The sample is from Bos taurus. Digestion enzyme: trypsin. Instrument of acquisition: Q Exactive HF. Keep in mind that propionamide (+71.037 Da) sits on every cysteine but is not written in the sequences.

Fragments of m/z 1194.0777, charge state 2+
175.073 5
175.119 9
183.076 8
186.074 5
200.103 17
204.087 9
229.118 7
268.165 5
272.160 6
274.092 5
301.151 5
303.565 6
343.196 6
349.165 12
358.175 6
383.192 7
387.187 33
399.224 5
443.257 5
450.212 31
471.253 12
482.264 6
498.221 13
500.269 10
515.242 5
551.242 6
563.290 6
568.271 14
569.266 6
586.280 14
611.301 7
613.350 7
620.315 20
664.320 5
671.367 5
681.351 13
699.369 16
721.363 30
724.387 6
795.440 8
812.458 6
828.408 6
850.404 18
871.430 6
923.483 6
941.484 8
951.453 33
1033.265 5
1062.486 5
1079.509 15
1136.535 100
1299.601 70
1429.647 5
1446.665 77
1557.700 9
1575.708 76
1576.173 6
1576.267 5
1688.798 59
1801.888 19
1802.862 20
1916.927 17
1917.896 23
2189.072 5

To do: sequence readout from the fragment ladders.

At charge 2+, a precursor m/z of 1194.0777 gives a neutral mass of 2386.141 Da.

The y-ion series, read from the C-terminus, with a start of 19.018 (water plus a proton):
y1 175.119: +156.101 = R
y2 349.165: +174.046 = C(+71.04)
y3 450.212: +101.047 = T
y4 563.290: +113.078 = L/I
y5 620.315: +57.025 = G
y6 721.363: +101.048 = T
y7 850.404: +129.041 = E
y8 951.453: +101.049 = T
y9 1079.509: +128.056 = Q
y10 1136.535: +57.026 = G
y11 1299.601: +163.066 = Y
y12 1446.665: +147.064 = F
y13 1575.708: +129.043 = E
y14 1688.798: +113.090 = L/I
y15 1801.888: +113.090 = L/I
y16 1916.927: +115.039 = D
From the last y ion to the intact peptide (MH+): 470.22 = an unresolved gap

The b ladder begins at 1.007 (a proton) and is read from the N-terminus:
b2 200.103: +199.096 = a gap that may be A + Q (this step gives no order)
b3 301.151: +101.048 = T
b4 358.175: +57.024 = G
b5 471.253: +113.078 = L/I
b6 586.280: +115.027 = D
b7 699.369: +113.089 = L/I
b8 812.458: +113.089 = L/I
b9 941.484: +129.026 = E

Sequence with mass gaps: <199.096>TGLDLLEFYGQTETGLTCR. Any L could be I.

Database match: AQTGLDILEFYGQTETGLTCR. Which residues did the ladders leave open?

Gap 199.096 -> AQ (199.096)
The whole peptide comes to 2386.147 Da, against 2386.141 measured.

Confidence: very high, 99%
Peak labels:
175.119,y1
349.165,y2
450.212,y3
563.290,y4
620.315,y5
721.363,y6
850.404,y7
951.453,y8
1079.509,y9
1136.535,y10
1299.601,y11
1446.665,y12
1575.708,y13
1688.798,y14
1801.888,y15
1916.927,y16
200.103,b2
301.151,b3
358.175,b4
471.253,b5
586.280,b6
699.369,b7
812.458,b8
941.484,b9
1062.486,y9-NH3
1429.647,y12-NH3
1557.700,y13-H2O
183.076,b2-NH3
568.271,b6-H2O
569.266,b6-NH3
681.351,b7-H2O
795.440,b8-NH3
923.483,b9-H2O
671.367,a7
229.118,internal LD
272.160,internal TGL
387.187,internal TGLD
399.224,internal GLDI